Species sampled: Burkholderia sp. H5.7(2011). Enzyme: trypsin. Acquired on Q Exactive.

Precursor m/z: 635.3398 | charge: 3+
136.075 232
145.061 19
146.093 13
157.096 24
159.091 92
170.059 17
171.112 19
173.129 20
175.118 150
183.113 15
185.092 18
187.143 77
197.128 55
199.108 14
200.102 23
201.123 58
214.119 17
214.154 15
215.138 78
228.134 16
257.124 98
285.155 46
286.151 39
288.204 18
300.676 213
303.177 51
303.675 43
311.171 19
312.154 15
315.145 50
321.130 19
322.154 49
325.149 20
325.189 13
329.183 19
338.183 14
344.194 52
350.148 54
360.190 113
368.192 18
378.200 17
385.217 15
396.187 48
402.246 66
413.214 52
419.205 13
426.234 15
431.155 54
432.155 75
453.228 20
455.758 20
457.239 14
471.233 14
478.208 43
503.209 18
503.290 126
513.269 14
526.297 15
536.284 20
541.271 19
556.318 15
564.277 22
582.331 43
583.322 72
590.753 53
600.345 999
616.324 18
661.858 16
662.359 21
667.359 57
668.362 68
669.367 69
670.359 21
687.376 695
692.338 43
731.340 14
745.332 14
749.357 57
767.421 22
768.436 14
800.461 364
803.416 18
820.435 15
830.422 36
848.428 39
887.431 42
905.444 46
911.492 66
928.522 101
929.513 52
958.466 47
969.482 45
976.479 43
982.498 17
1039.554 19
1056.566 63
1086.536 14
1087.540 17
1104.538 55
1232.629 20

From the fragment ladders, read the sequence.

Neutral mass 1902.998 Da (precursor m/z 635.3398, 3+).

Beginning at water plus a proton (19.018), read the y ions from the C-terminus:
y1 175.118: +156.100 = R
y2 303.177: +128.059 = Q
y3 402.246: +99.069 = V
y4 503.290: +101.044 = T
y5 600.345: +97.055 = P
y6 687.376: +87.031 = S
y7 800.461: +113.085 = L/I
y8 928.522: +128.061 = Q
y(n) 1056.566: +128.044 = a gap (could be Q, or A + G, in either order)
The whole peptide (MH+) lies 847.44 above the last y ion, matching an unassigned stretch

b series from the N-terminal end, starting value H+ (1.007):
b2 215.138: +214.131 = a gap (could be L/I + T, in either order)
b3 378.200: +163.062 = Y
b4 564.277: +186.077 = W
b5 692.338: +128.061 = Q
b6 749.357: +57.019 = G
b7 848.428: +99.071 = V
b8 905.444: +57.016 = G
b9 976.479: +71.035 = A
b10 1104.538: +128.059 = Q

These steps get as far as [gap 214.131]YWQGVGAQLSPTVQR, leaving the gaps open. Read L as L or I.

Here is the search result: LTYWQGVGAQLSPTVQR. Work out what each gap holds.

- LT: calculated 214.132, observed 214.131
Its calculated mass is 1902.995 Da, and the precursor gives 1902.998.

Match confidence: 99%
Ion assignments:
| m/z | ion |
|---|---|
| 136.075 | imm. Y |
| 157.096 | GV internal |
| 159.091 | imm. W |
| 171.112 | PT-CO internal |
| 173.129 | LS-CO internal |
| 175.118 | y1 |
| 183.113 | LS-H2O internal |
| 185.092 | SP internal |
| 187.143 | a2 |
| 197.128 | b2-H2O |
| 199.108 | PT internal |
| 200.102 | AQ internal |
| 201.123 | LS internal |
| 214.119 | GVG internal |
| 215.138 | b2 |
| 228.134 | VQ internal |
| 257.124 | GAQ internal |
| 285.155 | QGV internal |
| 286.151 | y2-NH3 |
| 300.676 | y5++ |
| 303.177 | y2 |
| 311.171 | QLS-H2O internal |
| 315.145 | WQ internal |
| 322.154 | YW-CO internal |
| 329.183 | QLS internal |
| 344.194 | y6++ |
| 350.148 | YW internal |
| 360.190 | b3-H2O |
| 378.200 | b3 |
| 385.217 | y3-NH3 |
| 402.246 | y3 |
| 426.234 | QLSP internal |
| 455.758 | y8-H2O++ |
| 471.233 | WQGV internal |
| 478.208 | YWQ internal |
| 503.290 | y4 |
| 536.284 | a4 |
| 564.277 | b4 |
| 582.331 | y5-H2O |
| 583.322 | y5-NH3 |
| 600.345 | y5 |
| 661.858 | y13-H2O++ |
| 662.359 | y13-NH3++ |
| 669.367 | y6-H2O |
| 670.359 | y6-NH3 |
| 687.376 | y6 |
| 692.338 | b5 |
| 731.340 | b6-H2O |
| 749.357 | b6 |
| 800.461 | y7 |
| 820.435 | a7 |
| 830.422 | b7-H2O |
| 848.428 | b7 |
| 887.431 | b8-H2O |
| 905.444 | b8 |
| 911.492 | y8-NH3 |
| 928.522 | y8 |
| 958.466 | b9-H2O |
| 976.479 | b9 |
| 1039.554 | y10-NH3 |
| 1056.566 | y10 |
| 1086.536 | b10-H2O |
| 1087.540 | b10-H2O isotope |
| 1104.538 | b10 |